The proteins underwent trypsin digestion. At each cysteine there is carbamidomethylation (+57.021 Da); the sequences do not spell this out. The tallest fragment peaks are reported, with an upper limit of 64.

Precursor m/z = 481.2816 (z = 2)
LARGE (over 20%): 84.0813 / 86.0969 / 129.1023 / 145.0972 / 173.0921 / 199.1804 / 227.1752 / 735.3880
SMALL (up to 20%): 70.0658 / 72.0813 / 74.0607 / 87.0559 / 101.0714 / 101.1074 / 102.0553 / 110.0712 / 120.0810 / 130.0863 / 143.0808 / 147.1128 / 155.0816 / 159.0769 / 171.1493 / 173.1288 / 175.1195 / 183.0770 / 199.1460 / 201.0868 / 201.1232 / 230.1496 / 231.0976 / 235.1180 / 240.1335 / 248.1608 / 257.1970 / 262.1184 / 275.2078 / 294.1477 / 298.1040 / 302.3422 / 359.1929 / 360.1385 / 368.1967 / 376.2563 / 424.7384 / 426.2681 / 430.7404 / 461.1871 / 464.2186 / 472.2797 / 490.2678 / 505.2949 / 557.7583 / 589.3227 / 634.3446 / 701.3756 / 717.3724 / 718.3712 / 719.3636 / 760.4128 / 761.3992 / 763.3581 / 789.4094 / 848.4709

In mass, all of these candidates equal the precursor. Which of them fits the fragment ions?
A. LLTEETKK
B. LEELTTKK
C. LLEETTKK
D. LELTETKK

LLTEETKK, option A. For the b and y ions, the match counts are 10 for A, 5 for B, 8 for C and 6 for D.

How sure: 99%
Fragment matches:
ion	m/z
immonium T	74.0607
immonium K-17	84.0813
immonium L/I	86.0969
immonium K	101.1074
immonium E	102.0553
y1-18	129.1023
y1-17	130.0863
y1	147.1128
a2	199.1804
b2	227.1752
int(TK)	230.1496
int(TE)	231.0976
y2-18	257.1970
y2	275.2078
y6-18^2+	359.1929
int(TEE)	360.1385
y6^2+	368.1967
y3	376.2563
y7^2+	424.7384
int(TEET)	461.1871
prec-18^2+	472.2797
y4	505.2949
y5	634.3446
y6-18	717.3724
y6	735.3880
y7	848.4709